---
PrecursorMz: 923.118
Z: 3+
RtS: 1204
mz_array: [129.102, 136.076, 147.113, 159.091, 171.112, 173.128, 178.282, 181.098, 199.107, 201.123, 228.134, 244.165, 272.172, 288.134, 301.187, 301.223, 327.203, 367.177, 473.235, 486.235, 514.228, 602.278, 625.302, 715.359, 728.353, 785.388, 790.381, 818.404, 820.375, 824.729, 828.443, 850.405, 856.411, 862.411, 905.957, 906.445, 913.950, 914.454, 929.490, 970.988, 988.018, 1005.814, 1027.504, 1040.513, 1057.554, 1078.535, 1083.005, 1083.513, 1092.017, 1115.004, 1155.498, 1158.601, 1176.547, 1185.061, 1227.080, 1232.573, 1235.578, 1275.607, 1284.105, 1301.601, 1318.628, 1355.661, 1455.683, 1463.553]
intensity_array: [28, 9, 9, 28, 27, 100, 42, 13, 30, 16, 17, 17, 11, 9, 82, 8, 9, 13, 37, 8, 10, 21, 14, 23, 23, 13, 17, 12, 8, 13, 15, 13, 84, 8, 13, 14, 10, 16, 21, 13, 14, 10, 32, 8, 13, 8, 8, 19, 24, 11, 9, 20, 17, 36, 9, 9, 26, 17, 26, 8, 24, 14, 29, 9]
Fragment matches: {"147.113": "y1 +K", "244.165": "y2 +P", "301.187": "y3 +G", "473.235": "y5 +GD", "602.278": "y6 +E", "715.359": "y7 +L", "828.443": "y8 +L", "929.490": "y9 +T", "1057.554": "y10 +Q", "1158.601": "y11 +T", "1318.628": "y12 +C[+57.0215]", "1455.683": "y13 +H", "728.353": "y13 2+", "905.957": "y16 2+ +NKI", "1027.504": "y18 2+ +NE", "1092.017": "y19 2+ +E", "1185.061": "y20 2+ +W", "1235.578": "y21 2+ +T", "1284.105": "y22 2+ +P", "856.411": "y22 3+", "201.123": "b2 +SL", "129.102": "y1-H2O", "1040.513": "y10-NH3", "1301.601": "y12-NH3", "1083.005": "y19-H2O 2+", "1083.513": "y19-NH3 2+", "1227.080": "y21-NH3 2+", "1275.607": "y22-NH3 2+", "173.128": "a2", "171.112": "int(PT-CO)", "181.098": "int(PT-H2O)", "199.107": "int(PT)", "288.134": "int(TW)", "514.228": "int(PTWE)", "159.091": "imm(W)"}
Sequences that fit:
  SLPTWENENKIHC[+57.0215]TQTLLEGDGPK (very high, 99%)
Elemental formula: C119H187N33O41S
Backbone bonds with an ion: 18 of 23
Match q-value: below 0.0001
Source protein: Cellular retinoic acid-binding protein 1 (Crabp1, P62965)
Residues: 84-107

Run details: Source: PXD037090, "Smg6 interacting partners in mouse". Derived from Mus musculus. Protein cleavage by trypsin. The instrument in this experiment was LTQ Orbitrap Elite; ions were fragmented by HCD.